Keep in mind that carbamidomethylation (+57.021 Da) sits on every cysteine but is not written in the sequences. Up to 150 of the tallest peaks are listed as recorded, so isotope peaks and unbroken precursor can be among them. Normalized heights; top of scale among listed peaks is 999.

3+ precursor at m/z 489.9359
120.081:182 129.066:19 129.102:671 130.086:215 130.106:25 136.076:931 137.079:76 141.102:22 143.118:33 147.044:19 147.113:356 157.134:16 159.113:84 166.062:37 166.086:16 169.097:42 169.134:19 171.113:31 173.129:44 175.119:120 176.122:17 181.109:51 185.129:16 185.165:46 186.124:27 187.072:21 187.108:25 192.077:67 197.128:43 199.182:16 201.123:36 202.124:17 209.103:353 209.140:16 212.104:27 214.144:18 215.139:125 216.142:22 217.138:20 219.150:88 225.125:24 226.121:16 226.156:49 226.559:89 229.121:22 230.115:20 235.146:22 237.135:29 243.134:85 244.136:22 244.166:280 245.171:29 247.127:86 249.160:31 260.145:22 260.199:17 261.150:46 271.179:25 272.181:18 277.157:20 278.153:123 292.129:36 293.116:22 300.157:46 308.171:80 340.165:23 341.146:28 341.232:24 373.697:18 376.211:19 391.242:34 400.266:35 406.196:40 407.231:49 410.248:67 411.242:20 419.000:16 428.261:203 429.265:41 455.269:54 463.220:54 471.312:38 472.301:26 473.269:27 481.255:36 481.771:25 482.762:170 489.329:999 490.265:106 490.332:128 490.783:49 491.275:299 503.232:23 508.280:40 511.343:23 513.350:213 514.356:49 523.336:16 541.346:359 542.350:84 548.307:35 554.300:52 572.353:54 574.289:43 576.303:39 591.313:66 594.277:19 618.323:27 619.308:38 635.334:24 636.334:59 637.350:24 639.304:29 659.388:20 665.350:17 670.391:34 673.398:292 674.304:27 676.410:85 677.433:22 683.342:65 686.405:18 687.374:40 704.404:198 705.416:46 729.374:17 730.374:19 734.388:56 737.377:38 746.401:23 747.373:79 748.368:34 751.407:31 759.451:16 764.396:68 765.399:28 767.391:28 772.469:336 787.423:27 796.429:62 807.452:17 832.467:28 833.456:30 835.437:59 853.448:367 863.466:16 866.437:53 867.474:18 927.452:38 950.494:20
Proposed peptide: RAISIYQQTYPK, probability 0.99
Modified residues: none
Chemical formula: C67H106N18O19
Intensity explained: 40%
Cleavages seen: 9 of 11
Protein match: Amino acid/amide ABC transporter substrate-binding protein, HAAT family (Ferpe_0633, H9UB69)
Position in protein: 292-303
Species: Fervidobacterium pennivorans
Neutral mass: 1466.786 Da
Cleavage: one end was not made by the enzyme
Residues whose order the peaks leave open: R1-I3
Peak assignments: 147.113 y1, 244.166 y2, 407.231 y3, 508.280 y4, 636.334 y5, 764.396 y6, 927.452 y7, 341.232 b3, 428.261 b4, 541.346 b5, 271.179 b5++, 704.404 b6, 832.467 b7, 129.102 y1-H2O, 130.086 y1-NH3, 226.156 y2-H2O, 490.265 y4-H2O, 618.323 y5-H2O, 619.308 y5-NH3, 747.373 y6-NH3, 373.697 y6-H2O++, 410.248 b4-H2O, 411.242 b4-NH3, 523.336 b5-H2O, 686.405 b6-H2O, 687.374 b6-NH3, 400.266 a4, 513.350 a5, 676.410 a6, 136.076 imm Y, 130.106 y1-H2O isotope, 137.079 imm Y isotope, 245.171 y2 isotope, 429.265 b4 isotope, 514.356 a5 isotope, 542.350 b5 isotope, 765.399 y6 isotope

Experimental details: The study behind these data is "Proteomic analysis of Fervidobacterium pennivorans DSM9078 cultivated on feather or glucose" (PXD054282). Organism of origin: Fervidobacterium pennivorans DSM 9078. Sample conditions: strain: DSM 9078; genome: CP003260. Protein cleavage by trypsin. Acquisition was done on Orbitrap Exploris 480.